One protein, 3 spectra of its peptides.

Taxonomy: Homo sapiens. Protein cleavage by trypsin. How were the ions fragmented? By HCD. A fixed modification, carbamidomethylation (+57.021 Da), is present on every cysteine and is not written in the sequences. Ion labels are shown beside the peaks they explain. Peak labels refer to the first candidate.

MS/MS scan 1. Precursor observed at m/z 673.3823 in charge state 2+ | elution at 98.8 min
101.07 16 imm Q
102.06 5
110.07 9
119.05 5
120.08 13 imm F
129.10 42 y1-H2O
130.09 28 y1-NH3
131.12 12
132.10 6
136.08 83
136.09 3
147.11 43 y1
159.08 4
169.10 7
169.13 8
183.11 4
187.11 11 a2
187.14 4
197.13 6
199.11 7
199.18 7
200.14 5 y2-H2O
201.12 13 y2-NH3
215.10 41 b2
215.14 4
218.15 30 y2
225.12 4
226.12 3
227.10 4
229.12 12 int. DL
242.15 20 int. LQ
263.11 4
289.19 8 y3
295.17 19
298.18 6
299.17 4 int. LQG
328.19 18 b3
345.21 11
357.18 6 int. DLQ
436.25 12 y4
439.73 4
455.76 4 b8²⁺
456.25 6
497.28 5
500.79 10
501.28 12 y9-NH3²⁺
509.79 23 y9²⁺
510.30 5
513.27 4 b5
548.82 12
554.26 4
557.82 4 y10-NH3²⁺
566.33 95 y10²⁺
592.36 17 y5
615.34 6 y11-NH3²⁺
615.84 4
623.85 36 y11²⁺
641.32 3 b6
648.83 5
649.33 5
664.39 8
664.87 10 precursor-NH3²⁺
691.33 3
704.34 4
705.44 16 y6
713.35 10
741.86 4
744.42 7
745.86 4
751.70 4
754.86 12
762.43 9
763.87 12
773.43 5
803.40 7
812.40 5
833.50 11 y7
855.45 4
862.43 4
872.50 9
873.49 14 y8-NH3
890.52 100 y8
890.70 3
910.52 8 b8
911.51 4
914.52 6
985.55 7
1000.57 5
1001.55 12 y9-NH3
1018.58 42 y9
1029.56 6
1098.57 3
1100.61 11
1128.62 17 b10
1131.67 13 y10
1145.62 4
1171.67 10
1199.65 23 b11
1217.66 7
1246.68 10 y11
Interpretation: VDLQGQLRFAAK [very strong, 99%]

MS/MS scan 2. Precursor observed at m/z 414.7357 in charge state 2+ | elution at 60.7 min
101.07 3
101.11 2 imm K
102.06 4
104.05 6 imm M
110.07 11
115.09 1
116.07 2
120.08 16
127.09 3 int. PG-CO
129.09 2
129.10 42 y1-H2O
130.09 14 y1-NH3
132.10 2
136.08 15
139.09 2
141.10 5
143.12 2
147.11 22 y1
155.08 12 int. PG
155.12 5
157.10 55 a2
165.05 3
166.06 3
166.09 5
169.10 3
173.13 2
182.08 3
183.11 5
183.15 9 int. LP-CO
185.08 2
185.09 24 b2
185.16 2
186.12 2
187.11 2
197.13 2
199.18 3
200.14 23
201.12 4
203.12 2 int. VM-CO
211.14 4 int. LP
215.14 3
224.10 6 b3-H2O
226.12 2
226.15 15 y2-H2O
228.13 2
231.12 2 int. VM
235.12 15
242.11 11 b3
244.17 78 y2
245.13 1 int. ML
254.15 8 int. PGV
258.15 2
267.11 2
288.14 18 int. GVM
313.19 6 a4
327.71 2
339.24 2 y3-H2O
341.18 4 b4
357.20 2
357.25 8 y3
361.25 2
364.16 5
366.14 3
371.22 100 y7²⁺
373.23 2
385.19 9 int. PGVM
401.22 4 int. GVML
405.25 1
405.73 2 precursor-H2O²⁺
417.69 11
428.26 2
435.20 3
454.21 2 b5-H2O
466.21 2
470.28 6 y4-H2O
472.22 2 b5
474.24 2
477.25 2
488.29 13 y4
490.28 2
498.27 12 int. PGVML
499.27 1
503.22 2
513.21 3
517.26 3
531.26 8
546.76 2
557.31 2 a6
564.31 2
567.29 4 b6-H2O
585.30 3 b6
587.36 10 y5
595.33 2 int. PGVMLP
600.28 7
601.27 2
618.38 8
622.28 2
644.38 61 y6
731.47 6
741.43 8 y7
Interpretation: SPGVMLPK [very strong, 99%]

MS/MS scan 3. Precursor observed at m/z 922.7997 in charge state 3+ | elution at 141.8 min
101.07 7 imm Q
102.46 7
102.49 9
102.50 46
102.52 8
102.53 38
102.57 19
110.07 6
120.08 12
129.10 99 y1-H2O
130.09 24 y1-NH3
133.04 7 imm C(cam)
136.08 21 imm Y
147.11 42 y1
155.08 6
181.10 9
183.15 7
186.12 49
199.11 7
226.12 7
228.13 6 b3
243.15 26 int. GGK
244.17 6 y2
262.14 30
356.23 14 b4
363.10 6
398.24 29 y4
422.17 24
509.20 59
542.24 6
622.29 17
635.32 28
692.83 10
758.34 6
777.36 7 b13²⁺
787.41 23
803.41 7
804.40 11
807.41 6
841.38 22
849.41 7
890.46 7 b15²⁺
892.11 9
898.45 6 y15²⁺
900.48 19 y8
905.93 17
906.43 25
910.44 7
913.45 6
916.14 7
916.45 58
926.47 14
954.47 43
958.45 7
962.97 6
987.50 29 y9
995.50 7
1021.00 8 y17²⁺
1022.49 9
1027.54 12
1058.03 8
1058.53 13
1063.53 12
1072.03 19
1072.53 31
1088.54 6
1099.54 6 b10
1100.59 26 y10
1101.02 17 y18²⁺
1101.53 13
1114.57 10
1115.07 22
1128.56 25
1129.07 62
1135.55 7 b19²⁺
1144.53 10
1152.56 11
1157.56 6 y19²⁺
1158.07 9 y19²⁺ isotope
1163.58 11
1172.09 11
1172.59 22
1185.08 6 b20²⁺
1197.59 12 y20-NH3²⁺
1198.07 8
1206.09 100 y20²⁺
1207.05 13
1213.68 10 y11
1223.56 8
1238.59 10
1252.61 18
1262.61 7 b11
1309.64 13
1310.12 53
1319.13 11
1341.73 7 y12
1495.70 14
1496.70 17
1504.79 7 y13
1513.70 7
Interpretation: LGGKPLCMNQYYQILSSCRVPGPK [very strong, 99%]

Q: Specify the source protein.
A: Carnitine O-acetyltransferase (CRAT, P43155).

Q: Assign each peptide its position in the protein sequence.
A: SPGVMLPK (119-126), VDLQGQLRFAAK (130-141), LGGKPLCMNQYYQILSSCRVPGPK (163-186).

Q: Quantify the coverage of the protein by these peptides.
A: In residues: 44 of 626, or 7%.